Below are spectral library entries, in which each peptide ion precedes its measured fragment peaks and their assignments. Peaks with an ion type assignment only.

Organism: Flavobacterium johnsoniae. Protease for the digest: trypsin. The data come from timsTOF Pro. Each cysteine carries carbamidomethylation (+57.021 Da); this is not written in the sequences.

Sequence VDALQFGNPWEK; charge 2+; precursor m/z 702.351
(877.418, 100) = y7
(730.355, 94) = y6
(559.284, 48) = y4
(286.137, 47) = b3
(988.457, 36) = y8-NH3
(1006.484, 31) = y8 M+1
(1005.484, 29) = y8
(371.229, 19) = a4
(503.243, 18) = y8++
(428.214, 16) = int DALQ
(527.282, 15) = b5
(462.231, 14) = y3
(845.411, 13) = b8
(509.266, 10) = b5-H2O
(1118.569, 10) = y9
(673.327, 9) = y5
(828.385, 8) = b8-NH3
(399.220, 7) = b4
(674.352, 7) = b6
(1189.589, 6) = y10
(494.736, 5) = y8-NH3++
(494.236, 5) = y8-H2O++
(447.197, 5) = int QFGN
(656.334, 4) = b6-H2O
(276.152, 4) = y2
Estimated confidence: 99%

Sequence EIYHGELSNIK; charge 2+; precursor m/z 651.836
(1060.542, 100) = y9
(760.413, 26) = y7
(515.257, 25) = a4
(449.249, 20) = y8++
(1043.471, 14) = b9
(1025.468, 13) = b9-H2O
(461.272, 12) = y4
(543.252, 12) = b4
(243.129, 11) = b2
(444.247, 11) = y4-NH3
(456.223, 9) = b8-H2O++
(574.351, 9) = y5
(324.128, 8) = int HGE
(897.486, 8) = y8
(703.391, 7) = y6
Estimated confidence: 99%